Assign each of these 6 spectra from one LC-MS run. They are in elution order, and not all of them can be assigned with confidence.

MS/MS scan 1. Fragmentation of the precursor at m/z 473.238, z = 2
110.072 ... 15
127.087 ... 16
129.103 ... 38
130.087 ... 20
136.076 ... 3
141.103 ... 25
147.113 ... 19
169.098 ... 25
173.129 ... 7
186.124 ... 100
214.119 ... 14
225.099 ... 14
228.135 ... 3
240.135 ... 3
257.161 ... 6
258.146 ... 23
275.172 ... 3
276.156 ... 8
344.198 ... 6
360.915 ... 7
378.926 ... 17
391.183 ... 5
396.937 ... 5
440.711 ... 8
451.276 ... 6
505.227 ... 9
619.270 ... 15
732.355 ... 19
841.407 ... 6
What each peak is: y1 +K = 147.11, y2 +Q[+0.9840] = 276.16, y3 +D = 391.18, y4 +N = 505.23, y5 +N = 619.27, y6 +L = 732.36, b2 +NV = 214.12, y1-H2O = 129.10, y1-NH3 = 130.09, y2-H2O = 258.15, a2 = 186.12, LN internal = 228.14
Peptide matches:
1) NVLNNDQ[+0.9840]K | 0.80
2) NVLNN[+0.9840]DQK | 0.15
Too few site-determining ions to place the modification firmly.

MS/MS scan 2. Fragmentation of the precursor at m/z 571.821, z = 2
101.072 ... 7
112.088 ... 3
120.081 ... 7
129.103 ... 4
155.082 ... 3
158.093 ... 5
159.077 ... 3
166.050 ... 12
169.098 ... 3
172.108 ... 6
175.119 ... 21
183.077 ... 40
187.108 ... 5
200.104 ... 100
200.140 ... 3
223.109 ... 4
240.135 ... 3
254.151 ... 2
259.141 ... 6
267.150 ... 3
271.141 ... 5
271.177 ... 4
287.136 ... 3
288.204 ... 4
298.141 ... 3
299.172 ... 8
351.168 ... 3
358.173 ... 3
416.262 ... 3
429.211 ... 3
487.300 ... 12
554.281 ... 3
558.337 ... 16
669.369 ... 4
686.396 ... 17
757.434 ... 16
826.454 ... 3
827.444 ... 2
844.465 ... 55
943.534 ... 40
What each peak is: y1 +R = 175.12, y2 +L = 288.20, y3 +Q = 416.26, y4 +A = 487.30, y5 +A = 558.34, y6 +Q = 686.40, y7 +A = 757.43, y8 +S = 844.47, y9 +V = 943.53, b2 +AQ = 200.10, b3 +V = 299.17, y1-NH3 = 158.09, y6-NH3 = 669.37, y8-H2O = 826.45, y8-NH3 = 827.44, b2-NH3 = 183.08, a2 = 172.11, a3 = 271.18, SA internal = 159.08, VS-H2O internal = 169.10, VS internal = 187.11, AQA internal = 271.14, SAQ internal = 287.14, SAQA internal = 358.17, immonium Q = 101.07, immonium R-NH3 = 112.09
Peptide matches:
1) AQVSAQAAQLR | 0.75

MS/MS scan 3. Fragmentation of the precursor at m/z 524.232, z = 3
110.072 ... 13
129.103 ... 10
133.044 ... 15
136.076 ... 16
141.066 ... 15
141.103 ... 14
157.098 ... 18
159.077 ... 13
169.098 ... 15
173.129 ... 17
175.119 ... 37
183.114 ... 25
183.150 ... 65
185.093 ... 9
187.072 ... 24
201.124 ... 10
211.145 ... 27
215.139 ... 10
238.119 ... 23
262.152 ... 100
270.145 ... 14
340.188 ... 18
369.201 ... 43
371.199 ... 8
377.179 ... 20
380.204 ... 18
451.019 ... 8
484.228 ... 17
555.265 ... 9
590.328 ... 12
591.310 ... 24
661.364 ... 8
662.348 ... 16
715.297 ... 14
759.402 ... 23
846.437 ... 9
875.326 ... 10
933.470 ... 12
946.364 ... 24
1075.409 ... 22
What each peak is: y1 +R = 175.12, y3 +GH = 369.20, y4 +D = 484.23, y5 +A = 555.27, y6 +C[+57.0215] = 715.30, y7 +C[+57.0215] = 875.33, y8 +A = 946.36, y9 +E = 1075.41, b2 +AD = 187.07, a2 = 159.08, PLE internal = 340.19, immonium H = 110.07, immonium C(cam) = 133.04
Peptide matches:
1) ADVPLEAC[+57.0215]C[+57.0215]ADGHR | 0.99

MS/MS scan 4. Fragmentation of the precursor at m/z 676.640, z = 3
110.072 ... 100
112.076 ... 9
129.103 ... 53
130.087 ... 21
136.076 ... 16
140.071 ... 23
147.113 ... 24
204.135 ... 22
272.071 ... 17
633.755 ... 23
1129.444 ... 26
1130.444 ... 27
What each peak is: y1 +K = 147.11, y2 +G = 204.14, b2 +C[+39.9949]Q = 272.07, b9 = 1129.44, b10^2 +H = 633.76, y1-H2O = 129.10, y1-NH3 = 130.09, immonium H = 110.07, b9+i = 1130.44
Peptide matches:
1) C[+39.9949]QEPC[+57.0215]RDTVHIQDTTGK | 0.40

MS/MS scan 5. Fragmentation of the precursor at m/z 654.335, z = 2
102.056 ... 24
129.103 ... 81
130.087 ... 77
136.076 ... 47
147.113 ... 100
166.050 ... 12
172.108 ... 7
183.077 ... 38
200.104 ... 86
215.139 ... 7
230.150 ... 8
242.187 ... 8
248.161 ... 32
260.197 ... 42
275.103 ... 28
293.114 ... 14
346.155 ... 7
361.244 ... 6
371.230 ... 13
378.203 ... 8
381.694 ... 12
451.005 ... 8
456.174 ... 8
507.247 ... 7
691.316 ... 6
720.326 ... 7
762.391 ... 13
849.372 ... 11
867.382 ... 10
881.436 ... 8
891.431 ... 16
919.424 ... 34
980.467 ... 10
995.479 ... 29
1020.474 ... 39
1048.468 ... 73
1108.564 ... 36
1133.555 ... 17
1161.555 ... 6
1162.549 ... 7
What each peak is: y1 +K = 147.11, y2 +L = 260.20, y7 = 881.44, y8 +N = 995.48, y9 +I = 1108.56, b2 +AQ = 200.10, b8 = 919.42, b9 +E = 1048.47, b10 +L = 1161.56, y1-H2O = 129.10, y1-NH3 = 130.09, y2-H2O = 242.19, y3-H2O = 371.23, b2-NH3 = 183.08, a2 = 172.11, a8 = 891.43, a9 = 1020.47, a10 = 1133.56, immonium E = 102.06, b10+i = 1162.55
Peptide matches:
1) AQINQNVEELK with a sodium ion in place of a proton (+21.982 Da); the site is not settled | 0.90

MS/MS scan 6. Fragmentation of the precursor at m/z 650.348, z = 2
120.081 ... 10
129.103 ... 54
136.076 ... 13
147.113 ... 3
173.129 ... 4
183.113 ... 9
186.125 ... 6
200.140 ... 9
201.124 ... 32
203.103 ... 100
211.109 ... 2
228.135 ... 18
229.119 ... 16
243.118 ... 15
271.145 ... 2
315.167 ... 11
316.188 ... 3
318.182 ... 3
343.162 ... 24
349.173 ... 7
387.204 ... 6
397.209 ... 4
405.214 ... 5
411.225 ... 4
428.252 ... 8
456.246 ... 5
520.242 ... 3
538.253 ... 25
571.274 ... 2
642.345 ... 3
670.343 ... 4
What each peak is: y2 +PS = 203.10, y3 +L = 316.19, b2 +DL = 229.12, b3 +N = 343.16, b4 +L = 456.25, b5 +D = 571.27, b6 +V = 670.34, b2-H2O = 211.11, a2 = 201.12, a3 = 315.17, a4 = 428.25, a6 = 642.35, LN-CO internal = 200.14, LN internal = 228.14
Peptide matches:
1) DLNLDVSINLPS | 0.99

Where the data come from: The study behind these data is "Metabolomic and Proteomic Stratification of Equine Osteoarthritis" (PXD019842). Sample source (organism): Equus caballus. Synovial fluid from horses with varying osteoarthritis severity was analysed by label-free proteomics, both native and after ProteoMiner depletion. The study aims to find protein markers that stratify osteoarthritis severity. Sample conditions: material: synovial fluid; extract: ProteoMiner depleted. Cleaved with trypsin. The mass spectrometer used for acquisition was Q Exactive.